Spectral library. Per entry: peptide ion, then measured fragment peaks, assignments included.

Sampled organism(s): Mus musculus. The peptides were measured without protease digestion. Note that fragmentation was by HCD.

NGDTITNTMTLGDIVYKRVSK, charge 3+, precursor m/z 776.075
104.054	9 immonium M
110.072	5
120.081	11
126.022	5
127.051	5
129.066	5
129.103	27 y1-H2O
130.050	6
136.076	11 immonium Y
144.077	8 a2
145.061	5
155.045	9 b2-NH3
162.022	21
163.112	42
167.143	6
172.072	37 b2
179.049	77
184.074	43
184.170	14
187.145	10
197.092	5
199.116	8
215.139	6
216.098	10
217.082	8
227.103	6
228.062	5
233.060	8
238.126	5
242.150	6
242.158	8
243.109	16
256.093	5 internal-GDT-H2O
257.199	5
260.107	5
263.143	5
268.130	7
269.089	6 b3-H2O
270.073	10 b3-NH3
274.104	9 internal-GDT
283.177	7
286.140	16 internal-LGD
286.202	5
287.099	20 b3
295.225	11
298.152	7
302.233	8
308.092	56
317.146	6 internal-TNT
319.228	6
327.174	100
329.170	6
337.238	10
341.154	18
343.125	7
343.213	8
345.185	9
353.110	10
370.136	22 b4-H2O
371.121	19 b4-NH3
385.209	10 internal-GDIV
388.147	24 b4
399.196	14
430.369	40
432.387	6
438.199	7
455.226	5
470.197	15
474.228	27
482.310	6
483.221	7 b5-H2O
487.306	9
489.315	7 y4
526.812	7
613.404	19
617.411	5 y5
629.327	9
647.338	7
689.908	5 y12²⁺
701.349	7
755.428	9 y13²⁺
758.372	9
780.474	9 y6
805.952	10 y14²⁺
849.950	5
854.465	5 y15-NH3²⁺
854.546	5
862.974	17 y15²⁺
879.542	7 y7
904.493	9 y16-H2O²⁺
904.990	13 y16-NH3²⁺
913.497	63 y16²⁺
970.040	17 y17²⁺
976.582	7
992.628	8 y8
1020.564	15 y18²⁺
1078.078	6 y19²⁺
1164.678	14 y10
1277.762	5 y11
1378.809	7 y12
Probability correct: 0.99

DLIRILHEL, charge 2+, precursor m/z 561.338
102.056	7 immonium E
102.092	3
104.108	3
105.071	2
107.086	3
109.065	3
109.102	3
110.072	100 immonium H
117.070	2
119.086	3
120.081	3
121.102	3
123.081	4
123.117	5
130.050	3
132.102	8 y1
133.102	3
135.117	2
137.096	3
139.112	2
145.061	11
147.117	2
162.022	18
173.133	4
177.033	7
179.049	49
179.107	2
181.045	3
184.074	25
184.134	4
184.170	5
189.033	6
189.164	3
191.143	7
193.159	6
197.129	16
199.148	2
201.124	25 a2
202.108	2
205.098	3
212.176	3
217.159	7
219.175	6
225.124	3
229.119	10 b2
233.059	13
234.178	21
235.170	8
237.185	11
239.114	4 internal-HE-CO
243.134	62 y2-H2O
245.059	4
249.099	4 internal-HE-H2O
251.151	3 internal-LH
257.199	4
261.145	5 y2
267.109	15 internal-HE
284.186	2
285.120	4
286.202	2
291.194	3
294.189	7
302.197	5
308.091	30
318.182	5
348.742	4
359.758	3
362.183	3
373.756	4
377.190	5
379.206	11
380.193	3 y3-H2O
395.201	5
397.216	17
398.204	21 y3
409.275	6
417.272	38
431.270	68 b7²⁺
438.277	6 y7-H2O²⁺
447.283	5 y7²⁺
469.237	3
481.793	12
495.791	51 b8²⁺
498.304	13 b4
503.825	6 y8²⁺
504.796	29
552.333	14 prec-H2O²⁺
583.393	5 a5
609.446	3
610.404	2
611.388	14 b5
696.478	14 a6
724.473	85 b6
746.504	3
763.445	3 y6-NH3
780.474	6 y6
817.542	2
833.537	7 a7
861.532	36 b7
893.558	6 y7
Probability correct: 0.99

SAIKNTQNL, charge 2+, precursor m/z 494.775
102.056	28
110.072	5
120.081	4
122.060	4
129.066	4
129.103	52
130.050	91
130.087	4
131.082	95 a2
132.102	20 y1
133.061	4
136.076	4
141.102	3
145.061	9
147.077	4
147.113	6
148.061	84
150.055	5
157.134	5
159.077	71 b2
166.086	7
168.066	63
179.049	6
184.074	7
187.108	12
195.077	7
196.061	33
200.140	12
201.124	5
211.108	4
212.092	19
213.087	10
214.071	53
216.098	5
227.139	6
228.135	9 y2-H2O
229.119	33 y2-NH3
230.114	4
241.082	19
242.187	10
246.145	30 y2
259.093	39
260.077	8
272.161	12 b3
277.103	36
279.098	4
294.145	4
297.108	11
307.685	4
308.091	4
316.690	10
325.103	10
341.136	10
343.114	10
344.157	4 internal-NTQ
350.685	5 y6-NH3²⁺
356.229	3 internal-IKN
363.201	3 b7-H2O²⁺
372.206	5 b7²⁺
388.135	6
400.256	4 b4
420.714	4 b8-NH3²⁺
437.215	4
452.168	54
455.225	4
463.265	10
469.195	25
470.179	11
472.252	7 internal-KNTQ
474.304	4
514.299	10 b5
553.216	10
569.268	8
570.252	3
581.211	100
585.336	9
586.295	7
587.279	10
598.237	46
599.221	6
615.346	9 b6
632.373	9
682.258	11
682.352	9
683.333	6
699.379	10 y6-H2O
700.362	19 y6-NH3
710.254	64
717.390	18 y6
725.395	5 b7-H2O
726.375	4 b7-NH3
727.280	33
743.405	17 b7
813.445	7 y7-NH3
830.474	13 y7
839.296	14
840.421	5 b8-NH3
841.407	6
857.448	5 b8
858.431	23
Probability correct: 0.99